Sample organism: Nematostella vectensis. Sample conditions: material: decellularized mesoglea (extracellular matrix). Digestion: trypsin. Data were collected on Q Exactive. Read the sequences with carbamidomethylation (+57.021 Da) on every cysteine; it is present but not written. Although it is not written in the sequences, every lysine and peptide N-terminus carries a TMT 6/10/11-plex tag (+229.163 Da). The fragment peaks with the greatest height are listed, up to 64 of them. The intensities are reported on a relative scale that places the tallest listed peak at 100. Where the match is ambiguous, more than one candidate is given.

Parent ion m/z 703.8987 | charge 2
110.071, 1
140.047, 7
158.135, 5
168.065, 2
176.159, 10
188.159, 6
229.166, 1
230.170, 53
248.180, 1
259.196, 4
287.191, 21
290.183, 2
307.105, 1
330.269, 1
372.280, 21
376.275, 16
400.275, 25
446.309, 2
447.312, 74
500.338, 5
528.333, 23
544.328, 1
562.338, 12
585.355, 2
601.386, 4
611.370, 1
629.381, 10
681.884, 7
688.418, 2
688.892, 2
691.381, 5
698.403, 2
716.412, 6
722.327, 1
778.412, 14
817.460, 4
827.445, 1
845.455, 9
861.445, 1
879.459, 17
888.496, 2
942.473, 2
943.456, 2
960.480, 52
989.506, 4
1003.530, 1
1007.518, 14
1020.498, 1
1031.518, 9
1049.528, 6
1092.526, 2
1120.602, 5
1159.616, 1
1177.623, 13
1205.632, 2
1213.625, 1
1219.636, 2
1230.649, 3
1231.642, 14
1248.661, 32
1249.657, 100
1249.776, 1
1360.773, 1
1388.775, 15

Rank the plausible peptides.
GIQTSEDAK
Probability correct: 99%

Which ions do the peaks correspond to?
376.28: y1, 447.31: y2, 562.34: y3, 691.38: y4, 778.41: y5, 879.46: y6, 1007.52: y7, 1120.60: y8, 287.19: b1, 400.28: b2, 528.33: b3, 629.38: b4, 716.41: b5, 845.46: b6, 960.48: b7, 1031.52: b8, 544.33: y3-H2O, 861.45: y6-H2O, 989.51: y7-H2O, 611.37: b4-H2O, 698.40: b5-H2O, 827.45: b6-H2O, 942.47: b7-H2O, 943.46: b7-NH3, 259.20: a1, 372.28: a2, 500.34: a3, 601.39: a4, 688.42: a5, 817.46: a6, 1003.53: a8, 230.17: tag ion

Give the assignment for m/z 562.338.
m/z 562.338 corresponds to y3, i.e. the last 3 residues (DAK), charge 1+.

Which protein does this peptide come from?
Calreticulin (NEMVEDRAFT_v1g61368, A7RK57), residues 35 to 43.

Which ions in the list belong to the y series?
y1, y2, y3, y4, y5, y6, y7 and y8.